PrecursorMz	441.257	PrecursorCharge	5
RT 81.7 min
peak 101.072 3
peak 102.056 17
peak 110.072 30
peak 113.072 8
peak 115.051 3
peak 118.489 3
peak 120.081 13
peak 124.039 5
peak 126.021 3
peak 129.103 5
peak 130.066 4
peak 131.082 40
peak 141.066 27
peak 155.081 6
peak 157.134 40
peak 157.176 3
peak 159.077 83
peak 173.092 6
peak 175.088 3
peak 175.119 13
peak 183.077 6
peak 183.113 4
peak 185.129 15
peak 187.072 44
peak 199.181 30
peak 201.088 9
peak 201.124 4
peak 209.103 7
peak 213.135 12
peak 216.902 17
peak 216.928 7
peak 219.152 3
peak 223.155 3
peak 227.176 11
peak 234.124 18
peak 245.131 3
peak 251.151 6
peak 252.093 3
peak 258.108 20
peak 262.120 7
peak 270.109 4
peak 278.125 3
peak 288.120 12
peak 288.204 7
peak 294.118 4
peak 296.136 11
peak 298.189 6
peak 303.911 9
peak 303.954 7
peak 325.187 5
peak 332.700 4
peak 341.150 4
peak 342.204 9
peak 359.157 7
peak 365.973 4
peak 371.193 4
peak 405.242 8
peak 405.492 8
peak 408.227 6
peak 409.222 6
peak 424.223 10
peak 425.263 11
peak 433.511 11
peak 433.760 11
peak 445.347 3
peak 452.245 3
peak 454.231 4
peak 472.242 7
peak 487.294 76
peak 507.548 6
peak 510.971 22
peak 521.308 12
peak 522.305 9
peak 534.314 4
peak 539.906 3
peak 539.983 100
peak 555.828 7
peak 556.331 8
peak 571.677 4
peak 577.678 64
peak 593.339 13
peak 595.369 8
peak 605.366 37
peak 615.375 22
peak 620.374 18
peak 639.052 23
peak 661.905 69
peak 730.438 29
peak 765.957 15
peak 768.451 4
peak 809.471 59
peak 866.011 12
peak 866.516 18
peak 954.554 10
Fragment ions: y1 +R at 175.119, y2 +L at 288.204, y3 +H at 425.263, y3 2+ at 213.135, y5 +GI at 595.369, y5 2+ at 298.189, y8 +PYV at 954.554, y9 2+ +R at 555.828, y10 2+ +V at 605.366, y11 2+ +L at 661.905, y12 2+ +H at 730.438, y12 3+ at 487.294, y13 2+ +A at 765.957, y13 3+ at 510.971, y14 2+ +S at 809.471, y14 3+ at 539.983, y15 2+ +I at 866.011, y15 3+ at 577.678, y16 3+ +L at 615.375, y17 3+ +A at 639.052, b2 +TG at 159.077, b3 +E at 288.120, b4 +A at 359.157, b5 +L at 472.242, b17 3+ at 593.339, b2-H2O at 141.066, b3-H2O at 270.109, b4-H2O at 341.150, b5-H2O at 454.231, a2 at 131.082, internal-AL-CO at 157.134, internal-EA-CO at 173.092, internal-EA-H2O at 183.077, internal-IS-H2O at 183.113, internal-AL at 185.129, internal-GE at 187.072, internal-LI-CO at 199.181, internal-EA at 201.088, internal-IS at 201.124, internal-AH at 209.103, internal-HL-CO at 223.155, internal-LI at 227.176, internal-HL at 251.151, internal-GEA at 258.108, internal-SAH-H2O at 278.125, internal-SAH at 296.136, internal-GEAL at 371.193, internal-ISAH at 409.222, E immonium at 102.056, H immonium at 110.072, y9 2+ isotope at 556.331, y15 2+ isotope at 866.516
Proposed peptides:
1. TGEALISAHLVRPYVGIHLR	almost certain, 99%
PTMs: none; Molecular formula: C100H164N30O26; Calculated monoisotopic mass: 2201.2433 Da; Intensity explained: 80%; Cleavages seen: 15 of 19; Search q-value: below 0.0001; Protein match: GDP-fucose protein O-fucosyltransferase 1 (Pofut1, Q91ZW2); Residues: 226-245; Protein's organism: Mus musculus; Measured neutral mass: 2201.249 Da; Order not shown by the fragments: T1-G2, P13-V15, G16-I17

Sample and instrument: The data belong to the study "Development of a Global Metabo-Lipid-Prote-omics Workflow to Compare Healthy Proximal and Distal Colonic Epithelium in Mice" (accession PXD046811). Origin (species): Mus musculus. Conditions of this sample: genotype: wild type; health: healthy. The digestion used trypsin. Fragment spectra were generated by HCD and measured on Q Exactive HF-X.